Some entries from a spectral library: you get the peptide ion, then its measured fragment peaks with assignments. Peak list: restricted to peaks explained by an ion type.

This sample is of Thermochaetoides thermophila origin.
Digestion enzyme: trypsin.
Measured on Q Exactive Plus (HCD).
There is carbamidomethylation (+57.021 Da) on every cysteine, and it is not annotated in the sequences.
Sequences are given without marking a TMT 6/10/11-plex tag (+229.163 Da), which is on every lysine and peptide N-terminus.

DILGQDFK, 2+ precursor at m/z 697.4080
230.170	68	tag ion
345.196	85	b1
376.274	35	y1
430.285	31	a2
458.280	67	b2
523.343	100	y2
543.370	9	a3
571.365	48	b3
628.386	18	b4
638.370	25	y3
688.401	15	precursor-H2O^2
688.898	22	precursor-NH3^2
728.449	8	a5
756.445	22	b5
766.427	14	y4
823.450	78	y5
871.471	96	b6
936.534	62	y6
1018.541	16	b7
1049.618	38	y7
Confidence in the match: 0.99